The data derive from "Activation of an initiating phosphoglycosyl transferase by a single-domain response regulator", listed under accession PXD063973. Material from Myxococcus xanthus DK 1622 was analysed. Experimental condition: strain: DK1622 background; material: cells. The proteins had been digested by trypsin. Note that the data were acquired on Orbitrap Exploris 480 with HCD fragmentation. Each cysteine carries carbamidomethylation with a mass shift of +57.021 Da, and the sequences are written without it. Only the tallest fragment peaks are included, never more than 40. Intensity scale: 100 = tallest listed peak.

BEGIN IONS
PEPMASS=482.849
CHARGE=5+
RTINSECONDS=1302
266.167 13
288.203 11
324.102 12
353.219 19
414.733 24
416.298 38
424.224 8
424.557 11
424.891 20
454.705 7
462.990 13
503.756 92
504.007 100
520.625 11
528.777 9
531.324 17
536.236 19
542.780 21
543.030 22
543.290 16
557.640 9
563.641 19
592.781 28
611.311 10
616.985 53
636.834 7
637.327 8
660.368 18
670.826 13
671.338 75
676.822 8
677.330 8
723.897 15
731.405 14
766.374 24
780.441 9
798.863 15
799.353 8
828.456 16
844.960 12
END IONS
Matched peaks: 416.298 (y3+ +IRK) | 531.324 (y4+ +D) | 266.167 (y4++) | 660.368 (y5+ +E) | 731.405 (y6+ +A) | 828.456 (y7+ +P) | 414.733 (y7++) | 723.897 (y12++) | 780.441 (y13++ +I) | 520.625 (y13+++) | 844.960 (y14++ +E) | 563.641 (y14+++) | 616.985 (y15+++ +C) | 671.338 (y16+++ +Y)
First choice: ELGVYCEIHRPDLPAEDIRK
Reliability: 99%
Other possibilities: none close
Calculated monoisotopic mass: 2409.2111 Da
Cleavages seen: 10 of 19
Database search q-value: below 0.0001
From protein: GMP synthase [glutamine-hydrolyzing] (guaA, Q1D5W6)
Location: 27-46
Species: Myxococcus xanthus